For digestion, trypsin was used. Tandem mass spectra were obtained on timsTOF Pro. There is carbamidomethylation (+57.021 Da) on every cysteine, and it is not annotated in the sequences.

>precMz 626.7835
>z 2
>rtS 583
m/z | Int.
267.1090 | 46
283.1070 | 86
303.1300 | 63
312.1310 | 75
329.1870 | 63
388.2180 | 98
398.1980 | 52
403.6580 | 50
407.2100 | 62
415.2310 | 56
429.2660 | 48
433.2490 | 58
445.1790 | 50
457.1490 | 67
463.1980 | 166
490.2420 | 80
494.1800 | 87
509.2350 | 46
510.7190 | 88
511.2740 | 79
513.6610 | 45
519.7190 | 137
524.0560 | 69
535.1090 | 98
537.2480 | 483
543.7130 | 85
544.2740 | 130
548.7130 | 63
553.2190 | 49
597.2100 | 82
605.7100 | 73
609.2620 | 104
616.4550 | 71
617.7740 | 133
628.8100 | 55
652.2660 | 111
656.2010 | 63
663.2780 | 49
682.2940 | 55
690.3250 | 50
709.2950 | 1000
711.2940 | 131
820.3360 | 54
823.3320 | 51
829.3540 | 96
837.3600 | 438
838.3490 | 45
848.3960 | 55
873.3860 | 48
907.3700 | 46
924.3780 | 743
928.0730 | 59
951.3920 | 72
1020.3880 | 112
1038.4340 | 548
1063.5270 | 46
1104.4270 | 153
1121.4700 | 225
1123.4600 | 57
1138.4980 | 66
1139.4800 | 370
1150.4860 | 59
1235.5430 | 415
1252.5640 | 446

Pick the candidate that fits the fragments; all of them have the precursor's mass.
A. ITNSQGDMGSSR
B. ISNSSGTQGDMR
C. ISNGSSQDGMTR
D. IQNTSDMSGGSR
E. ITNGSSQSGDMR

Result: A, ITNSQGDMGSSR. Matched ions (b and y): 10 for A, 1 for B, 2 for C, 3 for D and 5 for E.

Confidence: 99%
Peak labels: 303.13 [int(TNS)] | 329.19 [b3] | 510.72 [y10-H2O 2+] | 519.72 [y10 2+] | 537.25 [y5] | 544.27 [b5] | 617.77 [parent-H2O 2+] | 652.27 [y6] | 709.30 [y7] | 820.34 [y8-NH3] | 829.35 [b8-H2O] | 837.36 [y8] | 907.37 [y9-NH3] | 924.38 [y9] | 1038.43 [y10] | 1121.47 [y11-H2O] | 1139.48 [y11] | 1252.56 [parent]